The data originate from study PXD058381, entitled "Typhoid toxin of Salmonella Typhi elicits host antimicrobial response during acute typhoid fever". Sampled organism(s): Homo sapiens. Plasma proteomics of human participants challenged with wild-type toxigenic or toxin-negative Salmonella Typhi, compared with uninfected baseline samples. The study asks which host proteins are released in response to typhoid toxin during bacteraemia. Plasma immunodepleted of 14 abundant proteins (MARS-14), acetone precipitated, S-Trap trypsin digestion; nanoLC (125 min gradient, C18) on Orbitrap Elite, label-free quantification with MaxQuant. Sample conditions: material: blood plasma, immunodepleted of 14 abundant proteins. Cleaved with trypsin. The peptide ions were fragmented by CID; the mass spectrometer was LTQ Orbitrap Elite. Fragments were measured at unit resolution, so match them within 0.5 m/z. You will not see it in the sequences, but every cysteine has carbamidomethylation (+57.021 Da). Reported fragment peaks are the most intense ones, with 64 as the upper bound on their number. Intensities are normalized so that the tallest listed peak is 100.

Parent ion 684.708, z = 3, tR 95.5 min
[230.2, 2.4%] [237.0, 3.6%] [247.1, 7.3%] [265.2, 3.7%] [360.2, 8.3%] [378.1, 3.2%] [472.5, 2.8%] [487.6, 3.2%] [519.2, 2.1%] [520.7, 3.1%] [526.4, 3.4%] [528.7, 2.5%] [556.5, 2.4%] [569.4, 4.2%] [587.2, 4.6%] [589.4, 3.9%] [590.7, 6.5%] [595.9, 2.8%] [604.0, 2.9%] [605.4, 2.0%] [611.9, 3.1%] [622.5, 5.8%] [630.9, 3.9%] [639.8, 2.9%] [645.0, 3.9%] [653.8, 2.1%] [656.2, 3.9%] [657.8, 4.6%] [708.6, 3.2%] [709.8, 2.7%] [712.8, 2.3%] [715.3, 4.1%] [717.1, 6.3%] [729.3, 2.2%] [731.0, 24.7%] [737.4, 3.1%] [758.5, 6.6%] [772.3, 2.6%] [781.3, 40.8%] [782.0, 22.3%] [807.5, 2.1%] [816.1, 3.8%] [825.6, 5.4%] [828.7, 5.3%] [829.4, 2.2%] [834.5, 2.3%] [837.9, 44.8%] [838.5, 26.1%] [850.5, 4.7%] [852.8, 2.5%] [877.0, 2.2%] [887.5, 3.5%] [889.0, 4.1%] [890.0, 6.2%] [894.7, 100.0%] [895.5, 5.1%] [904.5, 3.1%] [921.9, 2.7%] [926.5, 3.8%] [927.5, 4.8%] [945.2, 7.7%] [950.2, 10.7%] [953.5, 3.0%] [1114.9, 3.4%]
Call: YTIITTPPLKDFSLWEK
Confidence: firm
Modified residues: none | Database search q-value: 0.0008 | Protein: Apolipoprotein B-100 (APOB, P04114) | Neutral mass: 2051.102 Da | Order taken from the database: Y1-T2, T6-P8, L9-D11, F12-W15, E16-K17
Interpreted peaks: 894.7 is y15²⁺ | 837.9 is y14²⁺ | 781.3 is y13²⁺ | 731.0 is y12²⁺ | 360.2 is b3-H2O | 247.1 is b2-H2O | 622.5 is b11²⁺ | 889.0 is b15²⁺ | 265.2 is b2 | 887.5 is b8 | 378.1 is b3